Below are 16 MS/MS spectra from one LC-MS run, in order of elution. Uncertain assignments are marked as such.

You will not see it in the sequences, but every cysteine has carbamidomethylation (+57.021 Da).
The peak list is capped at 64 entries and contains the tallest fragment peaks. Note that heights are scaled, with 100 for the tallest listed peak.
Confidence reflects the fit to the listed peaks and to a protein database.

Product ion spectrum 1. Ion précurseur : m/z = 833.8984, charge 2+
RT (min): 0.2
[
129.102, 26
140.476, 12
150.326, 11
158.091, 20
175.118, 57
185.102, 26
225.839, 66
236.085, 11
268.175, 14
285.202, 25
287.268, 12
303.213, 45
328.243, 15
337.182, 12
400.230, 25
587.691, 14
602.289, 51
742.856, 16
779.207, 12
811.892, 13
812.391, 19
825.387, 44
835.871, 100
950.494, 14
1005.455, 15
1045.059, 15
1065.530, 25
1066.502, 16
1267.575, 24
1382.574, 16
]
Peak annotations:
175.118	y(1)
1065.530	y(11)
1267.575	y(13)
285.202	b(2)
400.230	b(3)
602.289	b(5)
1005.455	b(10)
158.091	y(1)-NH3
268.175	b(2)-NH3
825.387	parent-NH3++
Best hit: KRDSDAGSSTPTTSTR
P(correct): 0.90
Competing matches: -

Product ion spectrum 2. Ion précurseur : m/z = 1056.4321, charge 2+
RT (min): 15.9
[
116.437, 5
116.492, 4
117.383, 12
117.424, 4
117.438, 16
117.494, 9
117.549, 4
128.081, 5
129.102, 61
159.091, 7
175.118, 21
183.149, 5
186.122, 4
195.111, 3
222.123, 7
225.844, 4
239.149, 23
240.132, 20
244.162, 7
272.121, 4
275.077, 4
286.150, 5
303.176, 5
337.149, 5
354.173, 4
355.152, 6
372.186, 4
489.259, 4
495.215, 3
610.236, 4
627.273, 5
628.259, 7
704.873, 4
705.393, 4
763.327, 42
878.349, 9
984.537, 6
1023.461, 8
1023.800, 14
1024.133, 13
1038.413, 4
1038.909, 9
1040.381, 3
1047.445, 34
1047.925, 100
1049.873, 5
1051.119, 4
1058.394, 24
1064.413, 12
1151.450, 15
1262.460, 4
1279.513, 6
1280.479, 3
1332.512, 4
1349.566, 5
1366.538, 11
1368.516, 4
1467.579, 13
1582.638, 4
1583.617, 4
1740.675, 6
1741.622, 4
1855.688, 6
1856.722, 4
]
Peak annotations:
175.118	y(1)
303.176	y(2)
489.259	y(3)
763.327	y(6)
878.349	y(7)
1064.413	y(9)
1151.450	y(10)
1279.513	y(11)
1366.538	y(12)
1467.579	y(13)
1582.638	y(14)
1740.675	y(16)
1855.688	y(17)
372.186	b(3)
1349.566	b(13)
286.150	y(2)-NH3
239.149	b(2)-H2O
240.132	b(2)-NH3
354.173	b(3)-H2O
627.273	b(6)-H2O
628.259	b(6)-NH3
1332.512	b(13)-NH3
1047.445	parent-H2O++
1047.925	parent-NH3++
275.077	internal GGC
159.091	Imm-W
Best hit: QKDGTDTSQSGEDGGCWQR
P(correct): 0.99
Competing matches: -

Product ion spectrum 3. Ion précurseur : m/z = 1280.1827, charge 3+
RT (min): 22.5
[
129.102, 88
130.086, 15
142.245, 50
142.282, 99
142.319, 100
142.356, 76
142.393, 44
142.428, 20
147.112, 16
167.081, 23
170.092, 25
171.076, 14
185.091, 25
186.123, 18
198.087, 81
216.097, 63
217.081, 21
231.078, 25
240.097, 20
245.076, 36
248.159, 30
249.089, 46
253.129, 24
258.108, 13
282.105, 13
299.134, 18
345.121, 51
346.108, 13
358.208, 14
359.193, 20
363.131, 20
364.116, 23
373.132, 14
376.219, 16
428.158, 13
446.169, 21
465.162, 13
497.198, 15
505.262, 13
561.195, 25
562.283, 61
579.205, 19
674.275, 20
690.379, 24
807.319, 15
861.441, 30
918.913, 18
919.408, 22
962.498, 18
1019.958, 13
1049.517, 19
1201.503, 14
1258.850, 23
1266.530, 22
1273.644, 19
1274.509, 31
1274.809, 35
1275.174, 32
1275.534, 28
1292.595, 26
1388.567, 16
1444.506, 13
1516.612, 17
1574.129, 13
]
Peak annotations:
147.112	y(1)
248.159	y(2)
376.219	y(3)
505.262	y(4)
562.283	y(5)
690.379	y(6)
861.441	y(8)
962.498	y(9)
1049.517	y(10)
1292.595	y(12)
918.913	y(17)++
1019.958	y(19)++
1201.503	y(22)++
1516.612	y(27)++
1574.129	y(28)++
216.097	b(3)
363.131	b(4)
579.205	b(6)
807.319	b(8)
129.102	y(1)-H2O
130.086	y(1)-NH3
358.208	y(3)-H2O
359.193	y(3)-NH3
198.087	b(3)-H2O
299.134	b(4)-CH4SO
345.121	b(4)-H2O
446.169	b(5)-H2O
561.195	b(6)-H2O
674.275	b(7)-H2O
1258.850	parent-CH4SO+++
1274.509	parent-NH3+++
346.108	internal M(+15.99)TD-H2O
364.116	internal M(+15.99)TD
373.132	internal DEQ
465.162	internal TM(+15.99)TD
919.408	y(17)++ isotope
Best hit: GGTM(+15.99)TDLDEQEDESM(+15.99)ETTGKDEDENSTGNKGEQTK
P(correct): 0.99
Competing matches: -

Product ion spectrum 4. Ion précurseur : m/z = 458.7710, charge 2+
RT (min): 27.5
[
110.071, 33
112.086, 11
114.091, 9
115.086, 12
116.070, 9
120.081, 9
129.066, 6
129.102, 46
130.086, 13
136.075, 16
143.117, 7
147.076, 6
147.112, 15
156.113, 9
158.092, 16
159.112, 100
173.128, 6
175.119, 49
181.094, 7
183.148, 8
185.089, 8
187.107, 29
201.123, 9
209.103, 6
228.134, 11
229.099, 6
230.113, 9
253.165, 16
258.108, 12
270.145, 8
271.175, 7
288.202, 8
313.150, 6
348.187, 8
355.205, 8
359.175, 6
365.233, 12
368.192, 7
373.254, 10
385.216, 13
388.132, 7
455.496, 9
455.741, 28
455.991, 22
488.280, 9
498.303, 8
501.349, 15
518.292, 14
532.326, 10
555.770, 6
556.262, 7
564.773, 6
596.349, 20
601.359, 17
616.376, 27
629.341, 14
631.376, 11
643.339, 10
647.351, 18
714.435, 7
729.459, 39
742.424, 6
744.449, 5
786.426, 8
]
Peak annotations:
175.119	y(1)
288.202	y(2)
532.326	y(4)
647.351	y(5)
385.216	b(3)
498.303	b(4)
629.341	b(5)
742.424	b(6)
158.092	y(1)-NH3
271.175	y(2)-NH3
786.426	y(6)-NH3
253.165	b(2)-NH3
368.192	b(3)-NH3
714.435	a(6)
112.086	Imm-R-NH3
Best hit: LRDLMLR
P(correct): 0.98
Competing matches: -

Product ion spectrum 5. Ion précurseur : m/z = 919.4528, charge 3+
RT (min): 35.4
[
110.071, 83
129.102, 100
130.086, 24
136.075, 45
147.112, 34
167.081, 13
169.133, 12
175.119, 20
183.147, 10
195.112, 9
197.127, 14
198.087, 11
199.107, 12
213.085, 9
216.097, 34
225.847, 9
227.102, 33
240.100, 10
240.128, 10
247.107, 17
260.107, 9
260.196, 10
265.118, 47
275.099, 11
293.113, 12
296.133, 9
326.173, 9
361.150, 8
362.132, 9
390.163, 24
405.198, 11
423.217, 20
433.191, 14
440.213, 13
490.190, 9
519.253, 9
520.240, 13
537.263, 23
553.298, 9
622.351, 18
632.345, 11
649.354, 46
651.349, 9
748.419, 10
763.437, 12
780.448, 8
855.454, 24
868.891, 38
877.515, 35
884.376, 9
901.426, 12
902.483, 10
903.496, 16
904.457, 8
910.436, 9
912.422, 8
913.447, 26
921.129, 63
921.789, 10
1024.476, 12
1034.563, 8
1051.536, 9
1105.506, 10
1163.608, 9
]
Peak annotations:
147.112	y(1)
260.196	y(2)
649.354	y(5)
748.419	y(6)
293.113	b(2)
129.102	y(1)-H2O
130.086	y(1)-NH3
275.099	b(2)-H2O
362.132	b(3)-H2O
490.190	b(4)-H2O
265.118	a(2)
913.447	parent-H2O+++
326.173	internal VPE
390.163	internal PEY
136.075	Imm-Y
Best hit: EYSQMQQQNTQKVEASKVPEYIK
P(correct): 0.90
Competing matches: -

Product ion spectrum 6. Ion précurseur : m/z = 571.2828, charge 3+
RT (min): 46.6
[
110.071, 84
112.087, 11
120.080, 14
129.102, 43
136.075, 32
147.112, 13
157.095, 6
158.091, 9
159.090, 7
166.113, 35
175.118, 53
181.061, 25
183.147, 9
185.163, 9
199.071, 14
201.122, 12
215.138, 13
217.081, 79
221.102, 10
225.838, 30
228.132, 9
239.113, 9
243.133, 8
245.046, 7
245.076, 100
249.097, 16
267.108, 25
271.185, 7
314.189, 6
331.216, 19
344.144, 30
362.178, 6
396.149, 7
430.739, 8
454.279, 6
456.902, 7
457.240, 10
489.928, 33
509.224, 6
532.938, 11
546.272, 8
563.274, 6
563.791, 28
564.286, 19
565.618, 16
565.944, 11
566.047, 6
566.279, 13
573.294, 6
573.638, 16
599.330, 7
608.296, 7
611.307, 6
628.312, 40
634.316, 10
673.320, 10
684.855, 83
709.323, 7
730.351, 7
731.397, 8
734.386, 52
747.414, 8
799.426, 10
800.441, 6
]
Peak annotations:
175.118	y(1)
331.216	y(2)
166.113	y(2)++
430.739	y(7)++
563.791	y(9)++
628.312	y(10)++
684.855	y(11)++
456.902	y(11)+++
734.386	y(12)++
489.928	y(12)+++
532.938	y(13)+++
245.076	b(2)
344.144	b(3)
158.091	y(1)-NH3
314.189	y(2)-NH3
599.330	y(5)-NH3
217.081	a(2)
215.138	internal LE-CO
239.113	internal EH-CO
243.133	internal LE
249.097	internal EH-H2O
267.108	internal EH
396.149	internal EHE
110.071	Imm-H
112.087	Imm-R-NH3
457.240	y(11)+++ isotope
Best hit: DEVLEHELMVADRR
P(correct): 0.99
Competing matches: -

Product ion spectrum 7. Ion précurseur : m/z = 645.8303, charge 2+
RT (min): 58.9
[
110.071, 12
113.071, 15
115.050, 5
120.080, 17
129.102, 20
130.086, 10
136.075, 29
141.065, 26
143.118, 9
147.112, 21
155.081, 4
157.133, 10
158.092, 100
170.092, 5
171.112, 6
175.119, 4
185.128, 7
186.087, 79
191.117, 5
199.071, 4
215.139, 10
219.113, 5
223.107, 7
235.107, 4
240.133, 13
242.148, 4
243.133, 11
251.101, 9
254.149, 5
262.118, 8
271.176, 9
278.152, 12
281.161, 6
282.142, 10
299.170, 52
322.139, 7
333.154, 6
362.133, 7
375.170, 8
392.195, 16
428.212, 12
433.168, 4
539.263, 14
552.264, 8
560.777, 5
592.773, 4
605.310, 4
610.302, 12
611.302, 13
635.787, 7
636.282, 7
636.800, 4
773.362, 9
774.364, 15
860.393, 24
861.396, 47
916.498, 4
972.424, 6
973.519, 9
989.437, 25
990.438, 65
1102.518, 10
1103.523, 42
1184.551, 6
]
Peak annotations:
147.112	y(1)
605.310	y(5)
916.498	y(8)
973.519	y(9)
560.777	y(10)++
171.112	b(2)
375.170	b(4)
129.102	y(1)-H2O
130.086	y(1)-NH3
1103.523	y(10)-NH3
552.264	y(10)-NH3++
254.149	b(3)-CH4SO
143.118	a(2)
Best hit: GLM(+15.99)GPLTELDTK
P(correct): 0.90
Competing matches: -
Probable second peptide in the scan: NALESYAFNMK [z=2] - b(2) 186.087, y(2) 278.152, b(3) 299.170, y(3) 392.195, b(4) 428.212, y(4) 539.263, y(5) 610.302, y(6) 773.362, y(7) 860.393, y(8) 989.437, y(9) 1102.518

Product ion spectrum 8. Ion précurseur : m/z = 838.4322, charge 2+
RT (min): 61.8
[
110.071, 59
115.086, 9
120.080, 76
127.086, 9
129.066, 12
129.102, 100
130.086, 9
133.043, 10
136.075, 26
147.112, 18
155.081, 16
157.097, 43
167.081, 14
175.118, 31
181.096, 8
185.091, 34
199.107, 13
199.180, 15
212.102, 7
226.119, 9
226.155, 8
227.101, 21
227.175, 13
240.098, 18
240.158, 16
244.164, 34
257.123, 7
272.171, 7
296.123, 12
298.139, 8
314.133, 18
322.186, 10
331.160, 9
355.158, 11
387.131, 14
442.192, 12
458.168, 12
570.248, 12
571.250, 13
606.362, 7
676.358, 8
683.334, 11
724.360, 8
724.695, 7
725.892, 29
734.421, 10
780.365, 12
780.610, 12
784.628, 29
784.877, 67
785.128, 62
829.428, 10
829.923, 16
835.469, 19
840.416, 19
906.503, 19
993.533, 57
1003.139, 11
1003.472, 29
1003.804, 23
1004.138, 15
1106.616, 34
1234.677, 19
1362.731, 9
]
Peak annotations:
147.112	y(1)
244.164	y(2)
129.102	y(1)-H2O
130.086	y(1)-NH3
226.155	y(2)-H2O
829.428	parent-H2O++
829.923	parent-NH3++
110.071	Imm-H
120.080	Imm-F
133.043	Imm-C(cam)
136.075	Imm-Y
Best hit: YCNSHLQVLGFIPK
P(correct): 0.60
Competing matches: other (0.40)

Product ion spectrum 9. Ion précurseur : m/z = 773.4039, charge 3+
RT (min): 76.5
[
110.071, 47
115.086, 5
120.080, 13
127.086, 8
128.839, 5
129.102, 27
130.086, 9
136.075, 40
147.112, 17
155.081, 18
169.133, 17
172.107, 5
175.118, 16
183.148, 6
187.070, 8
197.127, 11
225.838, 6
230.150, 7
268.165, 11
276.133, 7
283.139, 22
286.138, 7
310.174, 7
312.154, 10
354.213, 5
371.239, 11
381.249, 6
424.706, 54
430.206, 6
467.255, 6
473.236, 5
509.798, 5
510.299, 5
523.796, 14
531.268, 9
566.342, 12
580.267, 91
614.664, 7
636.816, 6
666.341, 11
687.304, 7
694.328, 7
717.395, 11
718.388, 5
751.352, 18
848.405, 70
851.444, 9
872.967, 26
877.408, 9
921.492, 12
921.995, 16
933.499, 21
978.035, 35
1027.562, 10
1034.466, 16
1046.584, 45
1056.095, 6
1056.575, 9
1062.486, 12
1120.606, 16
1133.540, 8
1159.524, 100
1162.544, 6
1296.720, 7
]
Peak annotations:
147.112	y(1)
310.174	y(2)
473.236	y(3)
877.408	y(6)
1062.486	y(8)
1159.524	y(9)
580.267	y(9)++
636.816	y(10)++
230.150	b(2)
666.341	b(6)
933.499	b(9)
467.255	b(9)++
1046.584	b(10)
523.796	b(10)++
129.102	y(1)-H2O
130.086	y(1)-NH3
430.206	y(6)-H2O++
1296.720	b(13)-NH3
268.165	internal PVA
283.139	internal PGQ
381.249	internal PVAL
687.304	internal PGQFQE
120.080	Imm-F
136.075	Imm-Y
Best hit: TKVSSYPVALIPGQFQEYYK
P(correct): 0.99
Competing matches: -

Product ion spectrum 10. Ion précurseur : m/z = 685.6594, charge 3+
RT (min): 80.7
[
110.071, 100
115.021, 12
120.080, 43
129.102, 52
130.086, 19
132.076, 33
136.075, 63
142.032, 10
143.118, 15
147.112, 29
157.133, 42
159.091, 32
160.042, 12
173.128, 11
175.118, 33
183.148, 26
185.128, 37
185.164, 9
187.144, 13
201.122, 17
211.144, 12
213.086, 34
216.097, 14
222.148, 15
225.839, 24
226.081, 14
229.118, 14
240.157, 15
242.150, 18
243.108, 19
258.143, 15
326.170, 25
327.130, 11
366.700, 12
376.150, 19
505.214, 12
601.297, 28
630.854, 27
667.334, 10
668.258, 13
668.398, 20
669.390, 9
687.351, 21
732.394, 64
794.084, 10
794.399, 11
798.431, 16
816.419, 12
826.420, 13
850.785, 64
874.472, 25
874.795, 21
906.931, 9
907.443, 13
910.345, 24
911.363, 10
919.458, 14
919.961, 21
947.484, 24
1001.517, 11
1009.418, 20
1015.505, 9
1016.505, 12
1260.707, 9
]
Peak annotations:
147.112	y(1)
732.394	y(6)
366.700	y(6)++
947.484	y(8)
906.931	y(15)++
243.108	b(2)
910.345	b(7)
1009.418	b(8)
129.102	y(1)-H2O
130.086	y(1)-NH3
668.398	y(6)-CH4SO
226.081	b(2)-NH3
326.170	internal PID
376.150	internal PDY
668.258	internal PDYYE
136.075	Imm-Y
Best hit: NQPDYYEVVSQPIDLM(+15.99)K
P(correct): 0.90
Competing matches: -

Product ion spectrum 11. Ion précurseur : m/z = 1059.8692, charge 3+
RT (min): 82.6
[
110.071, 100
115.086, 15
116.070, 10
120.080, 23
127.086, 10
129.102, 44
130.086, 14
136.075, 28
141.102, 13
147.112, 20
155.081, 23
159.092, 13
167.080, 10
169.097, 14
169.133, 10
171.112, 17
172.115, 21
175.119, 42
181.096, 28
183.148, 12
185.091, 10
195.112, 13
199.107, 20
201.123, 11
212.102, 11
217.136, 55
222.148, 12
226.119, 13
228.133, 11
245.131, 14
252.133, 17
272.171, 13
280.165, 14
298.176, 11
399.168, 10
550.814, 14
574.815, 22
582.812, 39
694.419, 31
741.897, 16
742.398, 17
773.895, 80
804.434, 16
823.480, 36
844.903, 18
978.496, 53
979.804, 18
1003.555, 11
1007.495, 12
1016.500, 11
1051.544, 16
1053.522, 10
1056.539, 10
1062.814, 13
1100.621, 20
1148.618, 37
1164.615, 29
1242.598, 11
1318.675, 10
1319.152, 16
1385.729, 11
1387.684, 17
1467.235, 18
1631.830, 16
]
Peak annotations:
175.119	y(1)
272.171	y(2)
823.480	y(8)
1164.615	y(11)
582.812	y(11)++
773.895	y(15)++
1467.235	y(30)++
978.496	y(30)+++
245.131	b(2)
1631.830	b(17)
1007.495	b(21)++
1100.621	y(11)-CH4SO
550.814	y(11)-CH4SO++
1385.729	y(14)-CH4SO
741.897	y(15)-CH4SO++
217.136	a(2)
252.133	internal PPG
280.165	internal PTV-H2O
298.176	internal PTV
399.168	internal PM(+15.99)PG
110.071	Imm-H
742.398	y(15)-CH4SO++ isotope
Best hit: MIPTVAANIHPSGSGPTPPGMPPM(+15.99)PGNILGPR
P(correct): 0.45
Competing matches: MIPTVAANIHPSGSGPTPPGM(+15.99)PPMPGNILGPR (0.15); other (0.40)
These differ only in where the modification sits.

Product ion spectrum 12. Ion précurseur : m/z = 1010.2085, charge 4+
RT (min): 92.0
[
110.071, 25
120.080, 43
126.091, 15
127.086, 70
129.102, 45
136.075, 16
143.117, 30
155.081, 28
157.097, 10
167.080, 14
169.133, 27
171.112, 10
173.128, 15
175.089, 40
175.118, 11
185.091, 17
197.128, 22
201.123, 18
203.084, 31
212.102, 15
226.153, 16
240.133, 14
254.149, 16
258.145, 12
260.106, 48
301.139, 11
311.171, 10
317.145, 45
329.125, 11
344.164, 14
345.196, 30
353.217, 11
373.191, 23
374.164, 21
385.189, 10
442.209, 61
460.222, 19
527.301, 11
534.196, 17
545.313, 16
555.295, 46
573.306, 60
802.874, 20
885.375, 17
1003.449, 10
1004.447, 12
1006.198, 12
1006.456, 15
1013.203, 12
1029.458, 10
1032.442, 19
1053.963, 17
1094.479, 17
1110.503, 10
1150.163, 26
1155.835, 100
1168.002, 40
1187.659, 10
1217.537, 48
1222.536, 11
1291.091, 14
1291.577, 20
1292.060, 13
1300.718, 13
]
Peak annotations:
317.145	y(4)
374.164	y(5)
534.196	y(6)
1003.449	y(19)++
1053.963	y(20)++
1110.503	y(21)++
1168.002	y(22)++
1217.537	y(23)++
1291.091	y(24)++
1094.479	y(30)+++
1155.835	y(32)+++
1222.536	y(34)+++
203.084	b(2)
260.106	b(3)
373.191	b(4)
460.222	b(5)
573.306	b(6)
442.209	b(5)-H2O
555.295	b(6)-H2O
175.089	a(2)
345.196	a(4)
545.313	a(6)
127.086	internal GP-CO
143.117	internal GI-CO
155.081	internal GP
157.097	internal PS-CO
167.080	internal PS-H2O
169.133	internal PV-CO
171.112	internal GI
173.128	internal IS-CO
185.091	internal PS
197.128	internal PV
201.123	internal IS
212.102	internal GPG
226.153	internal PK
240.133	internal GIS-H2O
258.145	internal GIS
344.164	internal PVM(+15.99)
120.080	Imm-F
Best hit: AMGISIPSPVM(+15.99)ENNFVDLTEDTEEPKKTDVAECGPGGS
P(correct): 0.90
Competing matches: -

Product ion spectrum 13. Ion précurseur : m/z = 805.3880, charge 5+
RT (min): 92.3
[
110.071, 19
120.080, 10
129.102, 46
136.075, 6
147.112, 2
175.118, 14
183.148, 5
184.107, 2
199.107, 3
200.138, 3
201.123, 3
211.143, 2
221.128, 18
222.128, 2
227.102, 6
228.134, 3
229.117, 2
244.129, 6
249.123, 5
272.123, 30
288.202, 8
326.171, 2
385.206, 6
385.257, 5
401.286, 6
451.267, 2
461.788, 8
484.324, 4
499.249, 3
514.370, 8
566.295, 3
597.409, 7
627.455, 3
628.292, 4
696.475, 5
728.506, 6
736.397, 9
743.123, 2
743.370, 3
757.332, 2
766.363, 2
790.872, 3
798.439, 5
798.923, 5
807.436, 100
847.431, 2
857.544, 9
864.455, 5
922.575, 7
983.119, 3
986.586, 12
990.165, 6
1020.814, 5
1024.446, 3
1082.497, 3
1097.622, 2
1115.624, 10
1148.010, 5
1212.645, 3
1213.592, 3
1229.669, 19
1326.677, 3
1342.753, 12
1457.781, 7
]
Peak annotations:
175.118	y(1)
451.267	y(3)
566.295	y(4)
736.397	y(6)
864.455	y(7)
983.119	b(25)+++
1020.814	b(26)+++
847.431	y(7)-NH3
1115.624	y(10)-H2O
110.071	Imm-H
120.080	Imm-F
136.075	Imm-Y
Best hit: KICNHPYMFQHIEESFSEHLGFTGGIVQGLDLYR
P(correct): 0.60
Competing matches: other (0.40)
Probable second peptide in the scan: TFPLCFDDHDPAVIHENASQPEVLVPIR [z=4] - b(2) 249.123, y(2) 288.202, y(3) 385.257, y(4) 484.324, y(5) 597.409, y(6) 696.475, b(6) 766.363, y(8) 922.575

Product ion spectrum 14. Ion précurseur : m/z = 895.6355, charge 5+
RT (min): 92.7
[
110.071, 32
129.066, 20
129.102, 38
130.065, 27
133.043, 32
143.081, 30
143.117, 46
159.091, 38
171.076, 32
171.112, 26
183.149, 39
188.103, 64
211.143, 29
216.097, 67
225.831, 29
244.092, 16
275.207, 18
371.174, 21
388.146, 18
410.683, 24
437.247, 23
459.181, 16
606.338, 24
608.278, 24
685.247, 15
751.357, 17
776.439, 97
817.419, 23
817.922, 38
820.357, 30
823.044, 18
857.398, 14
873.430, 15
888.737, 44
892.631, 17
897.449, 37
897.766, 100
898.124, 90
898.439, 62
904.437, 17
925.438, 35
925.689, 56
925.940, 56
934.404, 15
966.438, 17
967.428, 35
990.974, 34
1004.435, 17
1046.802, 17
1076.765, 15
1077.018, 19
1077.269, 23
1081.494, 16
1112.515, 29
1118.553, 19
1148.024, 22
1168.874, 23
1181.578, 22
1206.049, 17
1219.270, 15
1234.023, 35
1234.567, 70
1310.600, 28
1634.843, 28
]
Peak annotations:
608.278	y(5)
820.357	y(7)
410.683	y(7)++
934.404	y(8)
1046.802	y(26)+++
1168.874	y(30)+++
171.112	b(2)
606.338	b(6)
776.439	b(8)
437.247	b(9)++
143.117	a(2)
110.071	Imm-H
133.043	Imm-C(cam)
159.091	Imm-W
Best hit: AVVAQHVAPPPGIVEIDSEKFACQWLNAHFEVNPDCSVSR
P(correct): 0.60
Competing matches: other (0.40)
Probable second peptide in the scan: NTGDADQWCPLLETLTDAEM(+15.99)EKK [z=3] - b(2) 216.097, y(2) 275.207, b(4) 388.146, b(5) 459.181, y(6) 751.357, y(11) 1310.600

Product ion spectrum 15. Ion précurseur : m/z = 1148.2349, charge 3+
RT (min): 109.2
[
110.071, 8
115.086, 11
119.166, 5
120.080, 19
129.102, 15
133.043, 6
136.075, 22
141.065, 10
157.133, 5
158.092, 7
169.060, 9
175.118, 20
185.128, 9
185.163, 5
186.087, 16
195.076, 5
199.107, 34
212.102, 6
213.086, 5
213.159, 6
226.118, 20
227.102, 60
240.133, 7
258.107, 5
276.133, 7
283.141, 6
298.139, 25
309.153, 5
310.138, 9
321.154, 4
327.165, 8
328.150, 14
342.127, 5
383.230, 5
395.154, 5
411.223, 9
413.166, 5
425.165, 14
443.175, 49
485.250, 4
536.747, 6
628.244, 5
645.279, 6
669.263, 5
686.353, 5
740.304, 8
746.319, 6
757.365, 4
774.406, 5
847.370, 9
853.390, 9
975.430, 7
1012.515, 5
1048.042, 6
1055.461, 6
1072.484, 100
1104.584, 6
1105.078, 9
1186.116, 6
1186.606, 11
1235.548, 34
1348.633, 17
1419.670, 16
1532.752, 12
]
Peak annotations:
175.118	y(1)
485.250	y(3)
645.279	y(4)
746.319	y(5)
847.370	y(6)
975.430	y(7)
1072.484	y(8)
536.747	y(8)++
1235.548	y(9)
1348.633	y(10)
1419.670	y(11)
1532.752	y(12)
186.087	b(2)
283.141	b(3)
1012.515	b(18)++
1048.042	b(19)++
1104.584	b(20)++
1186.116	b(21)++
321.154	y(2)-NH3
1055.461	y(8)-NH3
169.060	b(2)-NH3
395.154	b(4)-NH3
158.092	a(2)
157.133	internal AL-CO
185.128	internal AL
185.163	internal LV-CO
199.107	internal PE-CO
212.102	internal NP
213.086	internal DP
213.159	internal LV
226.118	internal PQ
227.102	internal PE
258.107	internal EQ
276.133	internal FQ
298.139	internal PEA
309.153	internal PQT-H2O
310.138	internal PET-H2O
327.165	internal PQT
328.150	internal PET
342.127	internal DPE
411.223	internal PEAL
413.166	internal DPEA
443.175	internal PETD
686.353	internal PEALFQ
120.080	Imm-F
133.043	Imm-C(cam)
136.075	Imm-Y
1105.078	b(20)++ isotope
Best hit: ANPETDPEALFQKEQLVLALYPQTTCFYR
P(correct): 0.90
Competing matches: -

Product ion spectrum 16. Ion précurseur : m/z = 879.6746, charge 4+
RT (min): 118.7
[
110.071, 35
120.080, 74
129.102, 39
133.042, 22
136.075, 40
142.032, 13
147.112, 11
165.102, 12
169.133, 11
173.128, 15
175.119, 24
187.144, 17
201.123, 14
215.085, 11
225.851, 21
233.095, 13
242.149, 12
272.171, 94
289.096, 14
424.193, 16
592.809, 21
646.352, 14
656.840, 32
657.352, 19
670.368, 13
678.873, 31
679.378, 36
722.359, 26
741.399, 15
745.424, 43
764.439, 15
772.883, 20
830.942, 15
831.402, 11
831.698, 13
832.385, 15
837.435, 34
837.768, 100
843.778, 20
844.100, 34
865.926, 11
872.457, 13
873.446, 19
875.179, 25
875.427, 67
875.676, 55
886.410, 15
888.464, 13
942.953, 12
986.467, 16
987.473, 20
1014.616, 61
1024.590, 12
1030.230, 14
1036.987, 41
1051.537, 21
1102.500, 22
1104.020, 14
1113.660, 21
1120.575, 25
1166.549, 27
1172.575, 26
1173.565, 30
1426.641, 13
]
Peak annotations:
147.112	y(1)
670.368	y(5)
741.399	y(6)
888.464	y(7)
1051.537	y(8)
1166.549	y(9)
1426.641	y(11)
886.410	y(14)++
942.953	y(15)++
986.467	y(16)++
1036.987	y(17)++
1102.500	y(18)++
424.193	b(4)
764.439	b(7)
1024.590	b(9)
592.809	b(10)++
656.840	b(11)++
722.359	b(12)++
772.883	b(13)++
129.102	y(1)-H2O
875.179	parent-H2O++++
875.427	parent-NH3++++
110.071	Imm-H
120.080	Imm-F
133.042	Imm-C(cam)
136.075	Imm-Y
875.676	parent-NH3++++ isotope
Best hit: ATNHKVLLFCQMTSLMTIMEDYFAYRGFK
P(correct): 0.99
Competing matches: -
Probable second peptide in the scan: GALQYLVPILTQTLTK [z=2] - b(3) 242.149, b(6) 646.352, b(7) 745.424, y(9) 1014.616

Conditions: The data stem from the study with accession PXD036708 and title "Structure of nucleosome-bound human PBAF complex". Biological source: Homo sapiens. Recorded for this sample: strain: Expi293F; material: purified recombinant PBAF complex bound to acetylated nucleosome; treatment: DSS cross-linking with ADP-BeF3. The protein sample was treated with trypsin for digestion. These are HCD spectra acquired on Q Exactive.